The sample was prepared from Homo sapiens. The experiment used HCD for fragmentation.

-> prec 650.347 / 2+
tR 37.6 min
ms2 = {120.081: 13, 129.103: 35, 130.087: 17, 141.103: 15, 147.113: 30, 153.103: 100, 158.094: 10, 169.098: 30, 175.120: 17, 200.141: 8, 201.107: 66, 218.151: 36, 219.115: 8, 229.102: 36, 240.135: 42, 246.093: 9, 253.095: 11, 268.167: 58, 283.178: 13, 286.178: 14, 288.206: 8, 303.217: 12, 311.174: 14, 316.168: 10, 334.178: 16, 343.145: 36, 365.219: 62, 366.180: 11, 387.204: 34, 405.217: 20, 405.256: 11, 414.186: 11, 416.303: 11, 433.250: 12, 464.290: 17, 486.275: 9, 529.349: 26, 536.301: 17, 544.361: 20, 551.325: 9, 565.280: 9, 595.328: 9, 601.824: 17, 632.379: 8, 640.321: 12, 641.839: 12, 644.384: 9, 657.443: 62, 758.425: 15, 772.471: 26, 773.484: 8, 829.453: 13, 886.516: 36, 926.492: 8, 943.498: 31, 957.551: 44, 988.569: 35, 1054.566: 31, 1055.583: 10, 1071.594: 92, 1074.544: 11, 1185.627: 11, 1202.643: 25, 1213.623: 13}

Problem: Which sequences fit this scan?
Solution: PMNANDLQLRK
Confidence in the match: 0.99

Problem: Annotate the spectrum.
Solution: {"y1-18": 129.103, "y1-17": 130.087, "y1": 147.113, "a2": 201.107, "b2": 229.102, "internal MN": 246.093, "y2": 303.217, "b3": 343.145, "b4": 414.186, "y3": 416.303, "y9^2": 536.301, "y4": 544.361, "y10^2": 601.824, "precursor-17^2": 641.839, "y5": 657.443, "y6": 772.471, "y7": 886.516, "y8": 957.551, "y9-17": 1054.566, "y9": 1071.594, "y10": 1202.643}

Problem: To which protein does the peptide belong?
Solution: Tyrosine-protein kinase BTK (BTK, Q06187), residues 227 to 237.

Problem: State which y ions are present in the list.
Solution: y1, y2, y3, y4, y5, y6, y7, y8, y9 and y10.